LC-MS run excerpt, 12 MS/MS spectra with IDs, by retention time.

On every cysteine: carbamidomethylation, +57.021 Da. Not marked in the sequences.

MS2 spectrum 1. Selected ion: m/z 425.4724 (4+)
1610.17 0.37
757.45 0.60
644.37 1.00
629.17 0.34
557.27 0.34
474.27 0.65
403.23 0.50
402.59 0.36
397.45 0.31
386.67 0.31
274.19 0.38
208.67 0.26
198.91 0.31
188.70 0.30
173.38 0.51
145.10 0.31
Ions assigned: a2 at 145.10 | y2 at 274.19 | y3 at 403.23 | y4 at 474.27 | y6 at 644.37 | y7 at 757.45
Sequence: ATSGDHHHVIGLAEVR - 90%
Calculated monoisotopic mass: 1697.8598 Da | Error: +0.4 ppm | Matched intensity: 50% | Order taken from the database: A1-V9, G11-L12, V15-R16

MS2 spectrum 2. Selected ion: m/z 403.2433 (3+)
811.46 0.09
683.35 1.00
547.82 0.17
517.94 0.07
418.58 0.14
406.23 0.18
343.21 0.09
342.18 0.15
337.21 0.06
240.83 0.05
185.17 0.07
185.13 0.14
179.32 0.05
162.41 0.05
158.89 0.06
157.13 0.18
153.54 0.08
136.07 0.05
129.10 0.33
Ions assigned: a2 at 157.13 | b2 at 185.13 | y7++ at 342.18 | y3 at 343.21 | y8++ at 406.23 | y11++ at 547.82 | y7 at 683.35
Sequence: LALVKPGGEPAR - 90%
Calculated monoisotopic mass: 1206.7085 Da | Error: -0.3 ppm | Matched intensity: 63% | Order taken from the database: L3-V4, P6-E9, P10-R12

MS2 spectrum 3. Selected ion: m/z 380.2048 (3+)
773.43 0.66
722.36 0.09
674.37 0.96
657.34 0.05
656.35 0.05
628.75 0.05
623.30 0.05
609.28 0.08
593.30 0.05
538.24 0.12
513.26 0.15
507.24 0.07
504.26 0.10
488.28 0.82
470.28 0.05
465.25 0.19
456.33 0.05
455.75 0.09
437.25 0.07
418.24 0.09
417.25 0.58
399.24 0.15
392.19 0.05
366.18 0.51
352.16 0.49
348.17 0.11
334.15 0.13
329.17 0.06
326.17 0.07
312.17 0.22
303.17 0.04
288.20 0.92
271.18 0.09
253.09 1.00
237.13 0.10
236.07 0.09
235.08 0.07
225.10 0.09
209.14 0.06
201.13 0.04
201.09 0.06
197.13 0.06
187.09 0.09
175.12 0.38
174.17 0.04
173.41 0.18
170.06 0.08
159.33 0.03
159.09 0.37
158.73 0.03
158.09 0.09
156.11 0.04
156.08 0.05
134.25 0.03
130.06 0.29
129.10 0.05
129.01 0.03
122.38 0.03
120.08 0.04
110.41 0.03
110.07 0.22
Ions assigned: immonium H at 110.07 | y1-NH3 at 158.09 | immonium W at 159.09 | y1 at 175.12 | int AE at 201.09 | int HV-CO at 209.14 | int DH-CO at 225.10 | int HV at 237.13 | int DH at 253.09 | y2-NH3 at 271.18 | y2 at 288.20 | b5++ at 326.17 | y5-NH3++ at 329.17 | b3-H2O at 348.17 | int DHV at 352.16 | b3 at 366.18 | y3-H2O at 399.24 | y3 at 417.25 | a4 at 437.25 | y7++ at 455.75 | b4 at 465.25 | y4-H2O at 470.28 | y4 at 488.28 | y8-H2O++ at 504.26 | y8++ at 513.26 | int DHVW at 538.24 | y5-H2O at 656.35 | y5 at 674.37 | b6 at 722.36 | y6 at 773.43
Sequence: LDHVWAEIR - 99%
Calculated monoisotopic mass: 1137.5931 Da | Error: -0.5 ppm | Matched intensity: 80% | Order taken from the database: none

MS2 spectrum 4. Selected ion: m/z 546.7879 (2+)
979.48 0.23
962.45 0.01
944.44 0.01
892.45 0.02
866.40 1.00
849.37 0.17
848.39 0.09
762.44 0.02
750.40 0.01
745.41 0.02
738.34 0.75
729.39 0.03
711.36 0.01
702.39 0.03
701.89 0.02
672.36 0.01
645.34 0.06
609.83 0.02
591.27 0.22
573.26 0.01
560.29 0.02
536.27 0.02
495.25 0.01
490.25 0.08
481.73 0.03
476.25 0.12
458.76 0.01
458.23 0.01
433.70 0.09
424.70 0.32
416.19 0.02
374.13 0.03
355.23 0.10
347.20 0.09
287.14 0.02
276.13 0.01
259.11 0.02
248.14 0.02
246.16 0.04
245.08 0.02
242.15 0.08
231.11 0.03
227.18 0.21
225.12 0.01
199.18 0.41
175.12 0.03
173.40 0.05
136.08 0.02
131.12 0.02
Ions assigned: y1 at 175.12 | a2 at 199.18 | b2 at 227.18 | int LQ at 242.15 | int DE at 245.08 | y2 at 246.16 | int QF-CO at 248.14 | int QF at 276.13 | y5-H2O++ at 287.14 | y3 at 347.20 | b3 at 355.23 | y7-H2O++ at 424.70 | y7++ at 433.70 | y4-H2O at 458.23 | y4 at 476.25 | y8-NH3++ at 481.73 | y8++ at 490.25 | y5-H2O at 573.26 | y5 at 591.27 | y6 at 738.34 | y7-H2O at 848.39 | y7-NH3 at 849.37 | y7 at 866.40 | y8-NH3 at 962.45 | y8 at 979.48
Sequence: ILQFDETAR - 99%
Calculated monoisotopic mass: 1091.5611 Da | Error: +0.1 ppm | Matched intensity: 89% | Order taken from the database: none

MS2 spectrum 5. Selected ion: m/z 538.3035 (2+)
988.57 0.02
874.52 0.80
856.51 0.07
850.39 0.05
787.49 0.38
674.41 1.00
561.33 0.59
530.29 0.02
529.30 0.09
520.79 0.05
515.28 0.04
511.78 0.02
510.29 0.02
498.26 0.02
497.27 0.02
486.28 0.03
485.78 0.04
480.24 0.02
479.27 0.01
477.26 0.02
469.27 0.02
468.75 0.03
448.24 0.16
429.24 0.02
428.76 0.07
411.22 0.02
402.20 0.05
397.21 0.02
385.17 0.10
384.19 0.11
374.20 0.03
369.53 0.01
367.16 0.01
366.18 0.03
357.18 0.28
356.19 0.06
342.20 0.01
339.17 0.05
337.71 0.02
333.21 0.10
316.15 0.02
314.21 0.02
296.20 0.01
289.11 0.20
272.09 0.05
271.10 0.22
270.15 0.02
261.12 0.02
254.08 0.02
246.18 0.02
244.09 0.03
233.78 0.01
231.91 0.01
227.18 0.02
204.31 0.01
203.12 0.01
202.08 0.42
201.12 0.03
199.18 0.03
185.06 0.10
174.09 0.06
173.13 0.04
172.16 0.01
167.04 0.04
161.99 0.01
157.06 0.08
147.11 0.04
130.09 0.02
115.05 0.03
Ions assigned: y1-NH3 at 130.09 | y1 at 147.11 | int SL-CO at 173.13 | a2 at 174.09 | b2-NH3 at 185.06 | int LI-CO at 199.18 | int SL at 201.12 | b2 at 202.08 | int LI at 227.18 | y2 at 246.18 | a3 at 261.12 | b3-H2O at 271.10 | b3-NH3 at 272.09 | b3 at 289.11 | int SLI-H2O at 296.20 | int SLI at 314.21 | int IDS at 316.15 | y3 at 333.21 | y6++ at 337.71 | int IID at 342.20 | a4 at 374.20 | b4-H2O at 384.19 | b4-NH3 at 385.17 | b4 at 402.20 | y8-H2O++ at 428.76 | y4 at 448.24 | y9-H2O++ at 485.78 | y9-NH3++ at 486.28 | b5-H2O at 497.27 | b5-NH3 at 498.26 | b5 at 515.28 | prec-H2O++ at 529.30 | y5 at 561.33 | y6 at 674.41 | y7 at 787.49 | y8-H2O at 856.51 | y8 at 874.52 | y9 at 988.57
Sequence: SNSLIIDSVK - 99%
Calculated monoisotopic mass: 1074.5921 Da | Error: +0.3 ppm | Matched intensity: 83% | Order taken from the database: none

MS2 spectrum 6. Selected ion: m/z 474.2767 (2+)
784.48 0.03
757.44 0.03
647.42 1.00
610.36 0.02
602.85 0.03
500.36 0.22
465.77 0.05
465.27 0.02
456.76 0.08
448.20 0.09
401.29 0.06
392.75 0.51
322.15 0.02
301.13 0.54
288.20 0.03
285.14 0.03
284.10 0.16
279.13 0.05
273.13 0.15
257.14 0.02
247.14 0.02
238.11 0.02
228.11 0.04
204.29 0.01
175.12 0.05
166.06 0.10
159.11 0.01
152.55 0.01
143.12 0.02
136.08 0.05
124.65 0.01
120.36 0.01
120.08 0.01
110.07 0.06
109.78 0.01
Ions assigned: immonium H at 110.07 | immonium F at 120.08 | immonium Y at 136.08 | y1 at 175.12 | int FV at 247.14 | int HF-CO at 257.14 | a2 at 273.13 | int HF at 285.14 | y2 at 288.20 | b2 at 301.13 | y6++ at 392.75 | y3 at 401.29 | b3 at 448.20 | prec-H2O++ at 465.27 | y4 at 500.36 | y5 at 647.42 | y6 at 784.48
Sequence: YHFVIIR - 99%
Calculated monoisotopic mass: 946.5389 Da | Error: -0.0 ppm | Matched intensity: 81% | Order taken from the database: none

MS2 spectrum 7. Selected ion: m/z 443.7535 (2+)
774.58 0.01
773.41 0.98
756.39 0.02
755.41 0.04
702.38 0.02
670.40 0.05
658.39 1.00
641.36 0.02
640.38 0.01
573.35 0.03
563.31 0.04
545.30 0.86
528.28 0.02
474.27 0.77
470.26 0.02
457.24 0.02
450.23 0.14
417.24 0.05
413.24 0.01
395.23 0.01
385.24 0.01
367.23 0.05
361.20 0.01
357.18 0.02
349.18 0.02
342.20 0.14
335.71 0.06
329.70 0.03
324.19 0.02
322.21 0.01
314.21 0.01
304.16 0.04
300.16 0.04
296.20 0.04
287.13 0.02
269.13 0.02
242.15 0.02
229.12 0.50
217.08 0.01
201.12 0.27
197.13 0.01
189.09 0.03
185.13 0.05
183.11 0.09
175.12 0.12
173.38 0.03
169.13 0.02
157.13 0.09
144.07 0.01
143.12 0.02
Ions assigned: int LA-CO at 157.13 | y1 at 175.12 | int LA at 185.13 | a2 at 201.12 | b2 at 229.12 | int LAG at 242.15 | y2-NH3 at 287.13 | int DLA at 300.16 | y2 at 304.16 | a3 at 314.21 | b3-H2O at 324.19 | y6++ at 329.70 | b3 at 342.20 | int DLAG at 357.18 | a4 at 385.24 | b4-H2O at 395.23 | b4 at 413.24 | y3 at 417.24 | y4-NH3 at 457.24 | b5 at 470.26 | y4 at 474.27 | y5-NH3 at 528.28 | y5 at 545.30 | y6-H2O at 640.38 | y6-NH3 at 641.36 | y6 at 658.39 | y7-H2O at 755.41 | y7-NH3 at 756.39 | y7 at 773.41
Sequence: IDLAGLER - 99%
Calculated monoisotopic mass: 885.4920 Da | Error: +0.5 ppm | Matched intensity: 88% | Order taken from the database: none

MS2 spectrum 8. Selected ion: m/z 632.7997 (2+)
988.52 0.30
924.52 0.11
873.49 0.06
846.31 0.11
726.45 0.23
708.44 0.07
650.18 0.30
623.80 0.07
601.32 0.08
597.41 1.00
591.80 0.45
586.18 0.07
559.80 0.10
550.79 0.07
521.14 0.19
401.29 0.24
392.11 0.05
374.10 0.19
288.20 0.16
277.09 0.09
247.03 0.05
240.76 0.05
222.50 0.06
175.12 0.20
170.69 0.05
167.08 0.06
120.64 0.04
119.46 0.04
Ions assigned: y1 at 175.12 | b2 at 277.09 | y2 at 288.20 | b3-H2O at 374.10 | b3 at 392.11 | y3 at 401.29 | b4-H2O at 521.14 | y5 at 597.41 | prec-H2O++ at 623.80 | b5-H2O at 650.18 | y6-H2O at 708.44 | y6 at 726.45 | b7-H2O at 846.31 | y7 at 873.49 | y8-CH4SO at 924.52 | y8 at 988.52
Sequence: EM(+15.99)DM(+15.99)EPVLIR - 99%
Calculated monoisotopic mass: 1263.5839 Da | Error: +0.7 ppm | Matched intensity: 75% | Order taken from the database: E1-M2, P6-V7

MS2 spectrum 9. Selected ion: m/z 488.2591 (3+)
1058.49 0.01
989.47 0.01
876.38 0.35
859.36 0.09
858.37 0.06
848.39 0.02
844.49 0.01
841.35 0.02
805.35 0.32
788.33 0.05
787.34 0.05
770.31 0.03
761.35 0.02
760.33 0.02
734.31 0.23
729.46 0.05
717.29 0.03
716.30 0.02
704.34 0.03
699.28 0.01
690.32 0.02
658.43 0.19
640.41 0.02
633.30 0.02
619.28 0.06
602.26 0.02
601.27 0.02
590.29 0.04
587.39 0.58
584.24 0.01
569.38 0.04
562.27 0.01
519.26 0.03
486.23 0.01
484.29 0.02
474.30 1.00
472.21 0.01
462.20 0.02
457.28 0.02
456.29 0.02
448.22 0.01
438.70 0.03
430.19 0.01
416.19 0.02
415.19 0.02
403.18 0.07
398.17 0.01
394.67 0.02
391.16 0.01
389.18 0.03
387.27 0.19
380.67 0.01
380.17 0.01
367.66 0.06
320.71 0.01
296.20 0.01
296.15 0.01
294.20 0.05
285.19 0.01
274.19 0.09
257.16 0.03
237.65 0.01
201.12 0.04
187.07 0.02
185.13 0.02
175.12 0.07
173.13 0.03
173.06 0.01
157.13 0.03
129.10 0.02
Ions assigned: int AL-CO at 157.13 | b2 at 173.06 | int LS-CO at 173.13 | y1 at 175.12 | int AL at 185.13 | int DA at 187.07 | int LS at 201.12 | y4++ at 237.65 | y2-NH3 at 257.16 | y2 at 274.19 | y5-H2O++ at 285.19 | y5++ at 294.20 | y6-H2O++ at 320.71 | b7++ at 367.66 | y3 at 387.27 | int GFDA at 391.16 | b8-NH3++ at 394.67 | b4-NH3 at 398.17 | b8++ at 403.18 | b4 at 415.19 | b9-NH3++ at 430.19 | b9++ at 438.70 | int KGFD at 448.22 | y4-H2O at 456.29 | y4-NH3 at 457.28 | b5 at 472.21 | y4 at 474.30 | b10-H2O++ at 486.23 | y5-H2O at 569.38 | y5 at 587.39 | b6-H2O at 601.27 | b6-NH3 at 602.26 | b6 at 619.28 | y6-H2O at 640.41 | y6 at 658.43 | b7-H2O at 716.30 | b7-NH3 at 717.29 | y7 at 729.46 | b7 at 734.31 | b8-H2O at 787.34 | b8-NH3 at 788.33 | b8 at 805.35 | y8 at 844.49 | a9 at 848.39 | b9-H2O at 858.37 | b9-NH3 at 859.36 | b9 at 876.38 | b10 at 989.47 | b11-H2O at 1058.49
Sequence: DGNKGFDAALSLVR - 99%
Calculated monoisotopic mass: 1461.7576 Da | Error: -1.4 ppm | Matched intensity: 91% | Order taken from the database: D1-G2, N3-K4

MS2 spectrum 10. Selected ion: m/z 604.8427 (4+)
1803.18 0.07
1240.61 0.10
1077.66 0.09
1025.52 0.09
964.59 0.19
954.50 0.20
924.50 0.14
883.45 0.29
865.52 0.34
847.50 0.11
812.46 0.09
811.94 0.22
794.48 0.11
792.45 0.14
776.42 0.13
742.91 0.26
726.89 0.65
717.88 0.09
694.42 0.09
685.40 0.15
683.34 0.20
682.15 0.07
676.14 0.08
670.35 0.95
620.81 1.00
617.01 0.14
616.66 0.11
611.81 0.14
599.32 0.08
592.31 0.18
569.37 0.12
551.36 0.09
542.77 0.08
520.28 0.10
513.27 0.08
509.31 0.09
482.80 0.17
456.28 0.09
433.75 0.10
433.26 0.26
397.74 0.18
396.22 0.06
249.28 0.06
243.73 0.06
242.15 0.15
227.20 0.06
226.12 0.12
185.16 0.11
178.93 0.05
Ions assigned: int PQ at 226.12 | b2 at 242.15 | int PQAV at 396.22 | b4 at 456.28 | int PQAVL at 509.31 | y9++ at 513.27 | y4 at 520.28 | b5-H2O at 551.36 | b5 at 569.37 | y11++ at 592.31 | y12-H2O++ at 611.81 | y18+++ at 616.66 | y12++ at 620.81 | y13++ at 670.35 | y5 at 683.34 | y14-H2O++ at 717.88 | y14++ at 726.89 | y15++ at 776.42 | b7 at 794.48 | y16++ at 811.94 | b8-H2O at 847.50 | b8 at 865.52 | y7 at 883.45 | y18++ at 924.50 | y8 at 954.50 | b9 at 964.59 | y9 at 1025.52 | b10 at 1077.66 | y12 at 1240.61
Sequence: LQTILPQAVLVGGTAASIYAHHR - 99%
Calculated monoisotopic mass: 2415.3387 Da | Error: +1.3 ppm | Matched intensity: 73% | Order taken from the database: L1-Q2, T3-I4, P6-Q7, G13-T14, S17-I18, A20-R23

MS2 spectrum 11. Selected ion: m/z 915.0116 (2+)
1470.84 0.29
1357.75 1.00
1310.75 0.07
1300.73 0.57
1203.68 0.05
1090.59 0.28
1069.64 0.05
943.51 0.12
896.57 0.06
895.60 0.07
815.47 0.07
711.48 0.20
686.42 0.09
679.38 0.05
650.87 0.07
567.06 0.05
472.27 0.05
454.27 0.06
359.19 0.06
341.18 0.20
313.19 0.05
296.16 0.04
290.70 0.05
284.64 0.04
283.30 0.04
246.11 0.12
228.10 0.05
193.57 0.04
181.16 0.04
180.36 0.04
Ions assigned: b3-H2O at 228.10 | b3 at 246.11 | b4-H2O at 341.18 | b4 at 359.19 | b5-H2O at 454.27 | b5 at 472.27 | y11++ at 650.87 | y12++ at 679.38 | y6 at 686.42 | y7 at 815.47 | y8 at 943.51 | y9 at 1090.59 | y10 at 1203.68 | y11 at 1300.73 | y12 at 1357.75 | y13 at 1470.84
Sequence: SASLLGPIFQEGLDLLR - 99%
Calculated monoisotopic mass: 1828.0094 Da | Error: -0.4 ppm | Matched intensity: 78% | Order taken from the database: S1-S3, G12-R17

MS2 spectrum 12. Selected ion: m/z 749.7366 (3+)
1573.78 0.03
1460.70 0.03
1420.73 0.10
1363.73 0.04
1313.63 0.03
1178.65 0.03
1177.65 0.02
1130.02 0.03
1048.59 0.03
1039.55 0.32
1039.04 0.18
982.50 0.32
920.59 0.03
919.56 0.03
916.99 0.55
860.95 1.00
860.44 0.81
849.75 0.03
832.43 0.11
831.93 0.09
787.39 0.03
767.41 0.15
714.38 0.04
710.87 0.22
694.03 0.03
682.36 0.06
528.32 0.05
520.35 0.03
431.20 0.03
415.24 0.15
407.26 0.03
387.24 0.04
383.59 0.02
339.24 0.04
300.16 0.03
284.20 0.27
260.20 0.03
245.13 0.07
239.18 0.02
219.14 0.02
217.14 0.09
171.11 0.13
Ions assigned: b2 at 171.11 | int LM-CO at 217.14 | int LM at 245.13 | y2 at 260.20 | b3 at 284.20 | int IGE at 300.16 | a4 at 387.24 | y3 at 407.26 | b4 at 415.24 | int MIGE at 431.20 | y4 at 520.35 | b5 at 528.32 | y12++ at 682.36 | y13++ at 710.87 | b7 at 714.38 | y14++ at 767.41 | y15++ at 831.93 | y15++ isotope at 832.43 | y16++ at 860.44 | y16++ isotope at 860.95 | y17++ at 916.99 | y8 at 919.56 | y18++ at 982.50 | y19++ at 1039.04 | y19++ isotope at 1039.55 | y9 at 1048.59 | y10 at 1177.65 | y10 isotope at 1178.65 | y13 at 1420.73
Sequence: AVLMIGEIGGEEEEKAALFIK - 99%
Calculated monoisotopic mass: 2246.1868 Da | Error: +0.5 ppm | Matched intensity: 93% | Order taken from the database: A1-V2, G10-E11, E14-A17, I20-K21

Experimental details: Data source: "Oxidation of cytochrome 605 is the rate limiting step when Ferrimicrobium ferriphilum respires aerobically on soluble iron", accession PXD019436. The sample originates from Ferrimicrobium acidiphilum DSM 19497. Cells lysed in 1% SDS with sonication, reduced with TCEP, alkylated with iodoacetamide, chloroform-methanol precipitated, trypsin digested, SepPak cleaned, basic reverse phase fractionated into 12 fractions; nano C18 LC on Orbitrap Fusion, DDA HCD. Recorded for this sample: strain: DSM 19497; material: cells. The peptides result from digestion with trypsin. Fragmentation by HCD; spectra measured on Orbitrap Fusion.